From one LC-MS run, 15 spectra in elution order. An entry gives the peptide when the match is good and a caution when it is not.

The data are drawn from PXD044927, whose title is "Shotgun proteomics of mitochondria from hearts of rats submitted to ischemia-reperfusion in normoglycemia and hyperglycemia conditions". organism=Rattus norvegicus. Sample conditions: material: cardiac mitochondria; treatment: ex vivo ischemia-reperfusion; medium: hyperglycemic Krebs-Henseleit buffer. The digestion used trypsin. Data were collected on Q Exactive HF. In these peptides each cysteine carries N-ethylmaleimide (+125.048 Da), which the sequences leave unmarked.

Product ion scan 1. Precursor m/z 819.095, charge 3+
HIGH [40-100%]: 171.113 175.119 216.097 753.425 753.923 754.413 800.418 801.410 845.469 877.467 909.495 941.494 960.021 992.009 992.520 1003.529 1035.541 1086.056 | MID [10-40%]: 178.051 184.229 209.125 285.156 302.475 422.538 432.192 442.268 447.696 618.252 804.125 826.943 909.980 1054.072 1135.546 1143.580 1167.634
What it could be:
- VANTSTQTM[+15.9949]GPR[+28.0313]PAAAATAATPAVR [unlikely]
Assignments:
* 1035.54 = y21^2+
* 877.47 = y18^2+
* 960.02 = y20-CH4SO^2+
* 1086.06 = y22^2+
* 1003.53 = y21-CH4SO^2+
* 992.01 = y20^2+
* 941.49 = y19^2+
* 171.11 = b2
* 845.47 = y18-CH4SO^2+
* 909.50 = y19-CH4SO^2+
* 753.92 = y16^2+ isotope
* 175.12 = y1
* 753.43 = y16^2+
* 826.94 = y17^2+
* 285.16 = b3
* 442.27 = y4
* 1167.63 = y13

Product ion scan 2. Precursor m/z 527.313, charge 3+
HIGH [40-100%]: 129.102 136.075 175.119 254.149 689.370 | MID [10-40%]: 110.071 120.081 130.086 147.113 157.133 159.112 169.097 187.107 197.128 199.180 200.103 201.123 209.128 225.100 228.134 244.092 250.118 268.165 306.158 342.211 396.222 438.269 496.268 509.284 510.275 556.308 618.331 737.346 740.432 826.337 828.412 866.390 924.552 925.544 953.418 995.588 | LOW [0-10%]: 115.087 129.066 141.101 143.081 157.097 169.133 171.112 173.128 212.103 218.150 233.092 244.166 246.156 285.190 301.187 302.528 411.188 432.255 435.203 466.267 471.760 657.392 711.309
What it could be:
- VGGEIKAPAVDLKGPK as its M+1 isotope [confident]
Assignments:
* 129.10 = a2
* 924.55 = y9
* 147.11 = y1
* 130.09 = y1-NH3
* 268.17 = int(PAV)
* 740.43 = y15^2+
* 244.09 = int(GGE)
* 995.59 = y10
* 510.28 = b11-H2O^2+
* 657.39 = y6
* 301.19 = y3
* 157.10 = b2
* 244.17 = y2

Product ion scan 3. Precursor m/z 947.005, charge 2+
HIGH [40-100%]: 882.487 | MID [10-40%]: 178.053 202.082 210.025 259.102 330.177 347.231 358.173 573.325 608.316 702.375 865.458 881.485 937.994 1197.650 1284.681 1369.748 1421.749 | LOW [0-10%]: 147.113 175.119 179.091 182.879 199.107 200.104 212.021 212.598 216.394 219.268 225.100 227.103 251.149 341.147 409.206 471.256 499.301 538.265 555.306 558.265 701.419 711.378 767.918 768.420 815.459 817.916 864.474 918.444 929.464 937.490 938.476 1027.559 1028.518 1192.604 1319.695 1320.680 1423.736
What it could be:
- NSGVIHSGIYYKPESLK as its M+1 isotope [confident]
Assignments:
* 573.33 = y5
* 702.38 = y12-H2O^2+
* 358.17 = b4
* 1284.68 = y11
* 1421.75 = y12
* 259.10 = b3
* 865.46 = b9
* 202.08 = b2
* 937.99 = prec-NH3^2+
* 608.32 = b6
* 1197.65 = y10
* 330.18 = a4
* 347.23 = y3
* 711.38 = y12^2+
* 937.49 = prec-H2O^2+
* 1028.52 = b10
* 1319.70 = b12
* 1027.56 = y8
* 701.42 = y6
* 471.26 = b5
* 768.42 = y13^2+ isotope
* 555.31 = y5-H2O
* 767.92 = y13^2+
* 341.15 = b4-NH3
* 147.11 = y1
* 251.15 = int(IH)
* 864.47 = y7
* 225.10 = int(HS)
* 227.10 = int(PE)
* 199.11 = int(PE-CO)

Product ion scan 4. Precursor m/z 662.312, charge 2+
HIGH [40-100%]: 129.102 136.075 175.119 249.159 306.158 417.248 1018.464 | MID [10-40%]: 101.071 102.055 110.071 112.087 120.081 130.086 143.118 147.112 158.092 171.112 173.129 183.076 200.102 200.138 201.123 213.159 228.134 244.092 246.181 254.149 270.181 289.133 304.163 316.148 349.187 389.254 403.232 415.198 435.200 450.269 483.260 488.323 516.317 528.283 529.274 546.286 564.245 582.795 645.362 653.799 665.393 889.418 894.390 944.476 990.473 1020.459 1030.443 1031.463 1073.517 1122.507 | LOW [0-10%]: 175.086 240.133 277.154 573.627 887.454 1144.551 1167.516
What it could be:
- SLDICHPQER as its M+1 isotope [probable]
- YLCRVEEMR [unlikely]
The evidence is split between these peptides.
Assignments (best match):
* 175.12 = y1
* 529.27 = y4
* 173.13 = a2
* 102.06 = immonium E
* 110.07 = immonium H
* 158.09 = y1-NH3
* 112.09 = immonium R-NH3
* 304.16 = y2
* 1122.51 = y8
* 201.12 = b2
* 316.15 = b3
* 894.39 = y6
* 415.20 = y3-NH3
* 101.07 = immonium Q

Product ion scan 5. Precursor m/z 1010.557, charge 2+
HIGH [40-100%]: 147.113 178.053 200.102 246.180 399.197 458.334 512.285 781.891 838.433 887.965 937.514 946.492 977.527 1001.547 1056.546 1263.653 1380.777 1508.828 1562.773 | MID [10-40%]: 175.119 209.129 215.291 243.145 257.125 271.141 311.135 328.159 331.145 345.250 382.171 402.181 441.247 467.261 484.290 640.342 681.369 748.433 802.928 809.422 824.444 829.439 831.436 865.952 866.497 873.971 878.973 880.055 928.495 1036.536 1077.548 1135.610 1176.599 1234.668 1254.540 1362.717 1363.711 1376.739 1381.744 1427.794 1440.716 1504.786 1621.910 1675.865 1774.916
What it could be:
- AAGAQIQGTKEVLASDLVVK with a sodium ion in place of a proton (+21.982 Da); the site is not settled [probable]
Assignments:
* 781.89 = b16^2+
* 887.97 = b18^2+
* 1001.55 = prec-H2O^2+
* 246.18 = y2
* 838.43 = b17^2+
* 1562.77 = b16
* 200.10 = b3
* 399.20 = b5
* 937.51 = b19^2+
* 458.33 = y4
* 512.29 = b6
* 1380.78 = y13
* 147.11 = y1
* 1508.83 = y14
* 271.14 = b4
* 1774.92 = b18
* 243.15 = a4
* 345.25 = y3
* 484.29 = a6
* 640.34 = b7
* 1621.91 = y15
* 257.13 = int(GAQ)
* 928.50 = b19-H2O^2+
* 382.17 = b5-NH3
* 866.50 = y16-H2O^2+
* 328.16 = int(AGAQ)
* 1675.87 = b17
* 1176.60 = b12
* 829.44 = b17-H2O^2+
* 1077.55 = b11
* 441.25 = int(AQIQ)
* 878.97 = b18-H2O^2+

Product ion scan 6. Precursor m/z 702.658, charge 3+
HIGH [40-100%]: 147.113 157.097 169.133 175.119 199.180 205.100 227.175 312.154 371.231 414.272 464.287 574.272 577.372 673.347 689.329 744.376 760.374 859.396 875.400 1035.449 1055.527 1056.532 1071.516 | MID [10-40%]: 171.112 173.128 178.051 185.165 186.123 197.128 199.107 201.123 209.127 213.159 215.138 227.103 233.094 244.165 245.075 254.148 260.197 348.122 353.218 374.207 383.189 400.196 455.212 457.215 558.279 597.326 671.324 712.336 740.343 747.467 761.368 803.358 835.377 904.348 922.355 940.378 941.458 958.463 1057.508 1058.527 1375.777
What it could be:
- TMDEMGKEIPVDAPW[+31.9898]QAR [probable]
Assignments:
* 205.10 = a2
* 574.27 = y4-H2O
* 312.15 = int(PVD)
* 875.40 = y7
* 689.33 = y5
* 1071.52 = y9
* 175.12 = y1
* 1035.45 = b9
* 760.37 = y6
* 922.36 = b8
* 233.09 = b2
* 374.21 = y3
* 348.12 = b3
* 904.35 = b8-H2O
* 383.19 = int(PVDA)

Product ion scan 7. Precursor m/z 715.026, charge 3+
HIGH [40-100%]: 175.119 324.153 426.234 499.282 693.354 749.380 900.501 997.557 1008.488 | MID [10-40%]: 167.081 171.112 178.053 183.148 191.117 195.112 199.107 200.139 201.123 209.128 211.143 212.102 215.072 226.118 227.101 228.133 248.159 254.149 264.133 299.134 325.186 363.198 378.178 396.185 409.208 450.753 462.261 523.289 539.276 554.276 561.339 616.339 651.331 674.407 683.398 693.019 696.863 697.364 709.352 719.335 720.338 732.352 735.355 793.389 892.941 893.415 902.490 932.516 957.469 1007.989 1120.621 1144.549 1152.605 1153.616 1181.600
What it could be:
- KTESIDVMDAVGSNIVVSTR, carrying a sodium ion in place of a proton (+21.982 Da) at an undetermined site [possible]
Assignments:
* 1008.49 = y19^2+ isotope
* 175.12 = y1
* 1007.99 = y19^2+
* 932.52 = y9
* 462.26 = y4
* 561.34 = y5
* 892.94 = y17^2+
* 957.47 = y18^2+
* 674.41 = y6
* 709.35 = prec-NH3^3+
* 363.20 = y3

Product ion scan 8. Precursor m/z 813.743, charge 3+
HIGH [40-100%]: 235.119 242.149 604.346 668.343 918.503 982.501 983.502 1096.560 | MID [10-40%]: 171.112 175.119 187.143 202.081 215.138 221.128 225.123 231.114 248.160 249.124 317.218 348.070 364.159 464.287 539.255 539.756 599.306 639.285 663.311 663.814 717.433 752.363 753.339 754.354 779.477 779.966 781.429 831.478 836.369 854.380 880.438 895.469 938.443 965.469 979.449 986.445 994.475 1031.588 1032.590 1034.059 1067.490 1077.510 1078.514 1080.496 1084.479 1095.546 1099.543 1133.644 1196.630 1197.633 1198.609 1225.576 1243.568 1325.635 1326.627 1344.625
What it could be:
- LQPHEFQGGTFTISNLGM[+15.9949]FGIK as its M+1 isotope [possible]
Assignments:
* 983.50 = y9 isotope
* 982.50 = y9
* 918.50 = y9-CH4SO
* 668.34 = y6
* 242.15 = b2
* 604.35 = y6-CH4SO
* 895.47 = y8
* 1078.51 = b10-H2O isotope
* 464.29 = y4
* 639.29 = int(PHEFQ)
* 781.43 = y7
* 364.16 = int(PHE)
* 979.45 = b18-NH3^2+
* 1197.63 = y11 isotope
* 831.48 = y8-CH4SO
* 1077.51 = b10-H2O
* 317.22 = y3
* 225.12 = b2-NH3
* 752.36 = b6
* 1032.59 = y10-CH4SO isotope
* 1031.59 = y10-CH4SO
* 994.48 = b9
* 880.44 = b7
* 1225.58 = b11-NH3
* 663.81 = b12-NH3^2+
* 1325.64 = b12-H2O
* 717.43 = y7-CH4SO
* 965.47 = y9-NH3
* 539.76 = b10-NH3^2+
* 1196.63 = y11
* 539.26 = b10-H2O^2+
* 663.31 = b12-H2O^2+

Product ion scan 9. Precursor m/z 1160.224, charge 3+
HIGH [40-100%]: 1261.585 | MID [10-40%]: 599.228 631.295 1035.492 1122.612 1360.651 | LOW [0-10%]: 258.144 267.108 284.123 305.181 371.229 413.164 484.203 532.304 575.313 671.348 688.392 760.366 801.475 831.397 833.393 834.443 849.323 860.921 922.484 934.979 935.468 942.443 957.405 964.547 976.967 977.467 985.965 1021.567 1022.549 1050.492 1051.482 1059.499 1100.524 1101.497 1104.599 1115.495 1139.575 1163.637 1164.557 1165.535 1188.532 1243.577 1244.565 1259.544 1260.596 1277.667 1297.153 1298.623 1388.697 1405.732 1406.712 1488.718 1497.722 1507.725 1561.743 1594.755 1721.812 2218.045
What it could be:
- VHKLTIDDVTPADEADYSFVPEGFACNLSAK as its M+1 isotope [confident]
Assignments:
* 1261.59 = y11
* 1122.61 = b10
* 631.30 = y11^2+
* 599.23 = int(PADEAD)
* 1360.65 = y12
* 1035.49 = y9
* 977.47 = b18-NH3^2+
* 860.92 = b16^2+
* 1021.57 = b9
* 284.12 = int(PAD)
* 1594.76 = y14
* 1507.73 = y13
* 1104.60 = b10-H2O
* 1405.73 = b13
* 976.97 = b18-H2O^2+
* 1244.57 = y11-NH3
* 760.37 = y6
* 1243.58 = y11-H2O
* 413.16 = int(PADE)
* 985.97 = b18^2+
* 831.40 = y7
* 1059.50 = b19^2+
* 922.48 = b8
* 258.14 = y5-NH3^2+
* 942.44 = b17^2+
* 484.20 = int(PADEA)
* 1388.70 = b13-NH3
* 305.18 = y3
* 1050.49 = b19-H2O^2+
* 532.30 = y5
* 1100.52 = b20-NH3^2+

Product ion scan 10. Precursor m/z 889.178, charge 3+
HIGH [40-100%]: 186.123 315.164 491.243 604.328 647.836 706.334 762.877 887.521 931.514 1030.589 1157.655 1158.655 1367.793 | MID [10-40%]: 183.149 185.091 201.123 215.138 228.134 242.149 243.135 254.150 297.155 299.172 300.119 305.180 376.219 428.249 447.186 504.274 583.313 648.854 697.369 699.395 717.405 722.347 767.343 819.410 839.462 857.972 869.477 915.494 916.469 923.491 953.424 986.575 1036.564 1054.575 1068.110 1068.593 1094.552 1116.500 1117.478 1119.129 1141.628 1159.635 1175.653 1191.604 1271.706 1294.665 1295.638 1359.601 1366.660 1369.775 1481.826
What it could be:
- GKELTGLGNALKNPLGNVGLLIGEASK as its M+2 isotope [confident]
Assignments:
* 887.52 = y9
* 1158.66 = y12 isotope
* 1157.66 = y12
* 491.24 = y5
* 1367.79 = y14
* 186.12 = b2
* 604.33 = y6
* 1030.59 = b21^2+
* 315.16 = b3
* 923.49 = b10-H2O
* 299.17 = int(NAL)
* 1068.11 = y22^2+
* 1481.83 = y15
* 1036.56 = b11-H2O
* 648.85 = b13^2+
* 1054.58 = b11
* 228.13 = int(GLG)
* 717.41 = y7
* 297.16 = b3-H2O
* 428.25 = b4
* 699.40 = b7
* 986.58 = y10
* 305.18 = y3
* 839.46 = b17^2+

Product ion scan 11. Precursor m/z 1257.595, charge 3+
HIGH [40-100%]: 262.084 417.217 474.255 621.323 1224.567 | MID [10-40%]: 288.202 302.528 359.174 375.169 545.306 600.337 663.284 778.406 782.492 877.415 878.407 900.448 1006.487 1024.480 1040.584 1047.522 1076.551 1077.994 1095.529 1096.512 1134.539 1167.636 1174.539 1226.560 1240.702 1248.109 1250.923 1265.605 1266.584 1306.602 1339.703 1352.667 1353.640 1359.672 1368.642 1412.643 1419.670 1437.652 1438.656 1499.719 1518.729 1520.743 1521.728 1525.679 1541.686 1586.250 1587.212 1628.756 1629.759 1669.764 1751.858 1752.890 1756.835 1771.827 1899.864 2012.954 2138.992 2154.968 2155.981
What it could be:
- RLEGGSSNVFSMFEQTQIQEFKEAFTIMDQNR as its M+3 isotope [possible]
- RLEGGSSNVFSMFEQTQ[+0.9840]IQEFKEAFTIMDQNR as its M+2 isotope [unlikely]
- RLEGGSSNVFSMFEQ[+0.9840]TQIQEFKEAFTIMDQNR as its M+2 isotope [unlikely]
- RLEGGSSNVFSMFEQTQIQ[+0.9840]EFKEAFTIMDQNR as its M+2 isotope [unlikely]
The 1 Da shift has two readings: isotope or deamidation.
Assignments (best match):
* 1224.57 = y10
* 417.22 = y3
* 1095.53 = y9
* 877.42 = y7
* 900.45 = b9
* 1047.52 = b10
* 1250.92 = prec-NH3^3+
* 1024.48 = y8
* 1541.69 = b14
* 1499.72 = y12
* 1756.84 = y14
* 1352.67 = y11
* 1265.61 = b12
* 663.28 = y5
* 1134.54 = b11
* 1669.76 = b15
* 1629.76 = y13 isotope
* 1006.49 = b18^2+
* 1412.64 = b13
* 1628.76 = y13
* 1437.65 = b25-NH3^2+

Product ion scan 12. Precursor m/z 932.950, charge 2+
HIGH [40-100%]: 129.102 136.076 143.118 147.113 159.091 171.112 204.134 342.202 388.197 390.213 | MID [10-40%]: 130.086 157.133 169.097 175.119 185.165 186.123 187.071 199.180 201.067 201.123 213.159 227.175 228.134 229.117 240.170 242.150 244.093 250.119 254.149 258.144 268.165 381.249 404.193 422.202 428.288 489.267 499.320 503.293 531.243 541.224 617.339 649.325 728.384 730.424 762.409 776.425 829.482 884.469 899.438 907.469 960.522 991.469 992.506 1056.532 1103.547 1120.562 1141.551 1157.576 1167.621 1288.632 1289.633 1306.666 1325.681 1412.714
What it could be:
- GLSDGEWQM[+31.9898]VLNIWGK [probable]
Assignments:
* 204.13 = y2
* 390.21 = y3
* 143.12 = a2
* 129.10 = y1-H2O
* 171.11 = b2
* 147.11 = y1
* 159.09 = immonium W
* 617.34 = y5
* 730.42 = y6
* 130.09 = y1-NH3
* 1306.67 = y10
* 541.22 = b6-H2O
* 186.12 = y2-H2O
* 1103.55 = y9-NH3
* 503.29 = y4
* 829.48 = y7
* 1289.63 = y10-NH3
* 258.14 = b3

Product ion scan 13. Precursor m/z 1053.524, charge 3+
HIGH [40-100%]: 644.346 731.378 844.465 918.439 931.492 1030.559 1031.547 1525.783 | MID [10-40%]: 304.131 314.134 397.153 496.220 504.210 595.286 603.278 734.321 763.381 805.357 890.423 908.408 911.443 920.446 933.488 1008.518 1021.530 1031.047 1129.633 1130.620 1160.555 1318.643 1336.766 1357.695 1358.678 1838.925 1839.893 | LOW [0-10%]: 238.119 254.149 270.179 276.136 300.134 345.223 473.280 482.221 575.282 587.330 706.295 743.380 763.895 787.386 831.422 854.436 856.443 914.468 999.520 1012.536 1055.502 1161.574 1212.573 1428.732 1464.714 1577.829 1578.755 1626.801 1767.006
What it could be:
- M[+15.9949]GVEAVMALLEGTPDTPACVVSLSGNQAVR as its M+2 isotope [confident]
Assignments:
* 731.38 = y7
* 1030.56 = y10
* 931.49 = y9
* 1031.55 = b10
* 1525.78 = y14
* 644.35 = y6
* 844.47 = y8
* 918.44 = b9
* 805.36 = b8
* 314.13 = int(TPD)
* 1838.93 = y17
* 1129.63 = y11
* 1357.70 = y12
* 397.15 = int(PAC)
* 603.28 = b6
* 304.13 = b3
* 496.22 = int(PACV)
* 1160.56 = b11
* 911.44 = y17-NH3^2+
* 595.29 = int(PACVV)
* 734.32 = b7
* 763.38 = y14^2+
* 1318.64 = b13
* 504.21 = b5
* 914.47 = y9-NH3
* 1626.80 = y15
* 1428.73 = y13
* 473.28 = y4
* 1012.54 = y10-H2O
* 575.28 = a6
* 276.14 = a3
* 482.22 = int(PDTPA)
* 587.33 = y5
* 345.22 = y3

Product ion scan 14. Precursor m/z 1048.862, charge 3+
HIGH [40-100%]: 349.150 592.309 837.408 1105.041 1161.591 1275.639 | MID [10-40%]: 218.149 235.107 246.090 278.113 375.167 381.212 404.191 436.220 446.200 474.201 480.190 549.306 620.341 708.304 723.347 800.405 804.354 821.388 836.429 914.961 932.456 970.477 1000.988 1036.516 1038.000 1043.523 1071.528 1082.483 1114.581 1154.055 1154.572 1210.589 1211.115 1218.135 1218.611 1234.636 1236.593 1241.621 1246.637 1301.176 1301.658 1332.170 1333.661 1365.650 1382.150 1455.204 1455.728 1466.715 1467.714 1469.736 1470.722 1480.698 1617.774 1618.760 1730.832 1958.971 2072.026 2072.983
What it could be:
- AYNMLDIIHAVIDEREFFEIMPNYAK as its M+2 isotope [probable]
Assignments:
* 592.31 = y5
* 349.15 = b3
* 1105.04 = y18^2+
* 1275.64 = y21^2+
* 1161.59 = y19^2+
* 837.41 = y13^2+
* 235.11 = b2
* 723.35 = y6
* 1036.52 = y17^2+
* 1469.74 = b13
* 1332.17 = y22^2+
* 1218.14 = y20^2+
* 375.17 = int(PNY)
* 218.15 = y2
* 1210.59 = b20^2+
* 381.21 = y3
* 708.30 = b6
* 474.20 = int(NMLD)
* 480.19 = b4
* 1154.06 = b19^2+
* 821.39 = b7
* 1241.62 = b11
* 1071.53 = b9
* 278.11 = int(YN)
* 804.35 = b7-NH3
* 2072.03 = y17
* 1000.99 = y16^2+
* 446.20 = int(PNYA)
* 246.09 = int(NM)
* 836.43 = y7

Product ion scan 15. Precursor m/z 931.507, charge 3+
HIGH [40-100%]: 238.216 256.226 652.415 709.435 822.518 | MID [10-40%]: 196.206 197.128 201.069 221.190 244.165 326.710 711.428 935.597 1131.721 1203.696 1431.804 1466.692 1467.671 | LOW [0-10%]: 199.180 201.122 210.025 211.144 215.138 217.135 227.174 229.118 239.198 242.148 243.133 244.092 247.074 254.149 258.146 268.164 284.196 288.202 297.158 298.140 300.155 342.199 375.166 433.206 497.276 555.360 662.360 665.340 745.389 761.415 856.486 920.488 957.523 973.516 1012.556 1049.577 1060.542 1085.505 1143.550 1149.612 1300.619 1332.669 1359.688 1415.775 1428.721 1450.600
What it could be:
- FSSAVGLVTIVECCPVLLGPPLLGR as its M+2 isotope [probable]
Assignments:
* 709.44 = y7
* 822.52 = y8
* 652.42 = y6
* 1131.72 = y11
* 935.60 = y9
* 326.71 = y6^2+
* 284.20 = int(LLG)
* 342.20 = int(IVE)
* 555.36 = y5
* 761.42 = b8
* 268.16 = int(LGP)
* 375.17 = b4-H2O
* 258.15 = int(SAV)